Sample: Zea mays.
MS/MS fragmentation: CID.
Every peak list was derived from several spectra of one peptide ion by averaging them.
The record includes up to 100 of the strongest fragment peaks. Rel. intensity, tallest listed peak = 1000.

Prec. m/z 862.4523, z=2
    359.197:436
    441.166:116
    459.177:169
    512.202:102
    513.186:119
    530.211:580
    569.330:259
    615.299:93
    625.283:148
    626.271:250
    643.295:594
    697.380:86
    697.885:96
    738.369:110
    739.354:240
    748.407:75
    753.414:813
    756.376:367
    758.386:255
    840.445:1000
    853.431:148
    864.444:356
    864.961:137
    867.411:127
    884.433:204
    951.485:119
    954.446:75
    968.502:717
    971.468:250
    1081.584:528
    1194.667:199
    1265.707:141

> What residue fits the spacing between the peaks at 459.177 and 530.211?
Subtraction gives 71.034, which matches the residue mass of alanine (A) (71.037).

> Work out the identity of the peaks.
359.197 = y3 | 569.330 = y5 | 753.414 = y7 | 840.445 = y8 | 968.502 = y9 | 1081.584 = y10 | 1194.667 = y11 | 1265.707 = y12 | 697.380 = y13^2 | 459.177 = b4 | 530.211 = b5 | 643.295 = b6 | 756.376 = b7 | 884.433 = b8 | 971.468 = b9 | 441.166 = b4-H2O | 512.202 = b5-H2O | 513.186 = b5-NH3 | 625.283 = b6-H2O | 626.271 = b6-NH3 | 738.369 = b7-H2O | 739.354 = b7-NH3 | 867.411 = b8-NH3 | 954.446 = b9-NH3 | 615.299 = a6 | 853.431 = precursor-H2O^2 | 697.885 = y13^2 isotope

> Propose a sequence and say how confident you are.
1) DNTQALLQSPSPLPSR 0.99

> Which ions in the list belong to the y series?
y3, y5, y7, y8, y9, y10, y11, y12 and y13.

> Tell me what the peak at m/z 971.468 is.
Assignment for m/z 971.468: b9, i.e. the first 9 residues (DNTQALLQS), charge 1+.

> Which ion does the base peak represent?
The annotation at m/z 840.445 is y8, which stands for the last 8 residues (SPSPLPSR), charge 1+.

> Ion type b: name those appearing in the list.
b4, b5, b6, b7, b8 and b9.